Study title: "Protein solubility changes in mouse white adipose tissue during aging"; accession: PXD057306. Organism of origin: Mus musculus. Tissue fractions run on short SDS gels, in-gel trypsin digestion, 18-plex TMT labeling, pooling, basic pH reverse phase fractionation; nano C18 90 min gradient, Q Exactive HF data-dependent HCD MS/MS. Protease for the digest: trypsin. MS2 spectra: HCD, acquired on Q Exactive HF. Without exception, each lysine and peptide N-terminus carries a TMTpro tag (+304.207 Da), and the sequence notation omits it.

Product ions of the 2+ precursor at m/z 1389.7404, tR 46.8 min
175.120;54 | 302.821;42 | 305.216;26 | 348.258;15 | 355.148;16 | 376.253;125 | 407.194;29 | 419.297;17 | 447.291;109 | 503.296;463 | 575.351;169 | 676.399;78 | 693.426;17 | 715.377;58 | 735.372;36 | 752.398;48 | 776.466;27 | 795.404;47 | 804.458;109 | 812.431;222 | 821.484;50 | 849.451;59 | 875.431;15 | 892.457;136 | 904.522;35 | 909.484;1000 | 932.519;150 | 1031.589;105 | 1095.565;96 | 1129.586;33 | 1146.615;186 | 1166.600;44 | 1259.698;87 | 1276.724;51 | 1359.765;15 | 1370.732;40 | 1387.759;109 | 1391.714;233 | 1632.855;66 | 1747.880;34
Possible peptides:
#1 AAQTQQVDLQPQAWPPPDTQVR (confidence 0.99)
Modifications: only the fixed ones
Bonds covered: 17 of 21
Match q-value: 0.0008
Protein's organism: Mus musculus
Neutral mass: 2777.466 Da
Peak annotations: 175.12 is y1, 305.22 is cleaved tag, 348.26 is a1, 376.25 is b1, 407.19 is internal PPPD, 419.30 is a2, 447.29 is b2, 503.30 is y4, 575.35 is b3, 676.40 is b4, 715.38 is y6, 776.47 is a5, 795.40 is y7-NH3, 804.46 is b5, 812.43 is y7, 892.46 is y8-NH3, 904.52 is a6, 909.48 is y8, 932.52 is b6, 1031.59 is b7, 1095.57 is y9, 1129.59 is b8-NH3, 1146.62 is b8, 1166.60 is y10, 1259.70 is b9, 1359.77 is a10, 1370.73 is b10-NH3, 1387.76 is b10, 1391.71 is y12, 1632.86 is y14, 1747.88 is y15